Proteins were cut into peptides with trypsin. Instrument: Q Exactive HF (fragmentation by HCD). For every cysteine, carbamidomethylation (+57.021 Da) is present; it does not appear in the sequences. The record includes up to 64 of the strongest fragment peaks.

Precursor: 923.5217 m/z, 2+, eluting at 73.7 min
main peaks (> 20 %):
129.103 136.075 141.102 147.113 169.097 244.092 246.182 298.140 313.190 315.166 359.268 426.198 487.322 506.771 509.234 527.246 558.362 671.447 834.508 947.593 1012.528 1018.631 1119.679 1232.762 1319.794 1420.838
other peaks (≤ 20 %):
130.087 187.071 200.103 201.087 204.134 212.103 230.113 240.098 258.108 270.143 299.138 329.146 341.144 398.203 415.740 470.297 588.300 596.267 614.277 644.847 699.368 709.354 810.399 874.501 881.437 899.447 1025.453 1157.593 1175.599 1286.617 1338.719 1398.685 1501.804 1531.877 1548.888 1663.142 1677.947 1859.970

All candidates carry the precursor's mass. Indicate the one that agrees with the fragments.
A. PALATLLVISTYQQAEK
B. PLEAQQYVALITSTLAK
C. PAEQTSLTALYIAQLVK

(C)
Number of matched b and y ions: 3 for A, 1 for B and 23 for C.

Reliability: 99%
Annotated peaks:
y10: 1119.679
b3: 298.140
b2: 169.097
y12: 1319.794
b4: 426.198
y13: 1420.838
a2: 141.102
y7: 834.508
y9: 1018.631
y5: 558.362
y8: 947.593
y11: 1232.762
y1: 147.113
y4: 487.322
b5: 527.246
b5-H2O: 509.234
y1-H2O: 129.103
y6: 671.447
b10: 1012.528
imm Y: 136.075
y2: 246.182
y3: 359.268
b11: 1175.599
b6-H2O: 596.267
b7-H2O: 709.354
internal QT-H2O: 212.103
internal EQ: 258.108
b9: 899.447
y14: 1548.888
y14-NH3: 1531.877
internal AE: 201.087
a3: 270.143
internal AQ: 200.103
b8-H2O: 810.399
y4-NH3: 470.297
a4: 398.203
internal AEQ: 329.146
internal EQ-H2O: 240.098
internal QT: 230.113
y1-NH3: 130.087
b11-H2O: 1157.593
b6: 614.277
y15: 1677.947
b9-H2O: 881.437